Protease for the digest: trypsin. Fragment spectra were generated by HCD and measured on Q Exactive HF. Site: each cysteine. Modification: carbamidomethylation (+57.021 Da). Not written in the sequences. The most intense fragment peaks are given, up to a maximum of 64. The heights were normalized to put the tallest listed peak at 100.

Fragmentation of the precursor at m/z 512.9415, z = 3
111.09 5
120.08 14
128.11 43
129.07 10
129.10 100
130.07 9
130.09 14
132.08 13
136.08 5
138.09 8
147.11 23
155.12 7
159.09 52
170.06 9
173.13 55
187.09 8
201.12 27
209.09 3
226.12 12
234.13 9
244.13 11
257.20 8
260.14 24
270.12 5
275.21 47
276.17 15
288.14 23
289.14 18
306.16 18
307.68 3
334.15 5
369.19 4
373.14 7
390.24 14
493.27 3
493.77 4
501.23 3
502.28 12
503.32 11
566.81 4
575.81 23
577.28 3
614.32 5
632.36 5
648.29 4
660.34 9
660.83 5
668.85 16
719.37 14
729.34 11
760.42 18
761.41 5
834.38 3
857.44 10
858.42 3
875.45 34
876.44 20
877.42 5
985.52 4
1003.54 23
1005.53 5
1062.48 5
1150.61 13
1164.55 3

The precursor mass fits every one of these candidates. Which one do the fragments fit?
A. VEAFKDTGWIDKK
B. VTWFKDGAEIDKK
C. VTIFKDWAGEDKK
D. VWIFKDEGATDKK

Which one? B, VTWFKDGAEIDKK. b and y ions matched in the spectrum: 5 for A, 14 for B, 7 for C and 4 for D.

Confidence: 0.99
Peak identities: 120.08 (imm F), 129.07 (int. GA), 129.10 (y1-H2O), 130.09 (y1-NH3), 147.11 (y1), 159.09 (imm W), 173.13 (a2), 201.12 (b2), 244.13 (int. KD), 257.20 (y2-H2O), 260.14 (int. TW-CO), 270.12 (int. TW-H2O), 275.21 (y2), 276.17 (int. FK), 288.14 (int. TW), 306.16 (int. WF-CO), 307.68 (y5-H2O++), 334.15 (int. WF), 369.19 (b3-H2O), 373.14 (int. DGAE), 390.24 (y3), 493.27 (y9-H2O++), 493.77 (y9-NH3++), 502.28 (y9++), 503.32 (y4), 566.81 (y10-H2O++), 575.81 (y10++), 577.28 (int. WFKD), 632.36 (y5), 668.85 (y11++), 719.37 (y12++), 760.42 (y7), 857.44 (y8-H2O), 858.42 (y8-NH3), 875.45 (y8), 1003.54 (y9), 1150.61 (y10)